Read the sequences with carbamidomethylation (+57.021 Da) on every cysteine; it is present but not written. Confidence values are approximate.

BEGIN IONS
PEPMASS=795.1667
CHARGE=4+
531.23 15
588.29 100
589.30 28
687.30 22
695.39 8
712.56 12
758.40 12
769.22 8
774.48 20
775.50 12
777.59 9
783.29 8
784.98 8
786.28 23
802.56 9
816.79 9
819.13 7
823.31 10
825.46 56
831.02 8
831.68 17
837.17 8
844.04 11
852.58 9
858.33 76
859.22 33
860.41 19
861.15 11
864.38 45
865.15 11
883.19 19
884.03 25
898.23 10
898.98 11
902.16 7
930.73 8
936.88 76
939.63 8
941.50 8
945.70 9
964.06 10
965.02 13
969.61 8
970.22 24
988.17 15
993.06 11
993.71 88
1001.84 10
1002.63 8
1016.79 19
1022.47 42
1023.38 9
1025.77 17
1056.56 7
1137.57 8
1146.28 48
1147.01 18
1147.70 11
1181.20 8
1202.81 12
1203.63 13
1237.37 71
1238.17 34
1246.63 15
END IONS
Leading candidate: LSAVDILGHPWVTAETVKDEELSVGENIR 99%
Modified residues: none | Theoretical neutral mass: 3176.6354 Da | Error: +0.7 ppm | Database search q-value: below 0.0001
Interpreted peaks: 531.23 is y4 | 588.29 is y5 | 687.30 is y6 | 774.48 is y7 | 945.70 is y17²⁺ | 969.61 is y26³⁺ | 1022.47 is y28³⁺ | 712.56 is b7 | 769.22 is b8 | 1146.28 is b21²⁺ | 1202.81 is b22²⁺ | 864.38 is b24³⁺ | 837.17 is b16-H2O²⁺ | 1237.37 is b23-H2O²⁺ | 589.30 is y5 M+1 | 775.50 is y7 M+1

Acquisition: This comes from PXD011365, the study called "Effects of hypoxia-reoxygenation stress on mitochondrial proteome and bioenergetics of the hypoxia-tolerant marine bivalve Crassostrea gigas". Source species: Magallana gigas. Sample details: material: gill mitochondria; extract: phosphoprotein-enriched mitochondrial proteins. The proteins underwent trypsin digestion. Fragment masses are of low resolution, good to about 0.5 m/z.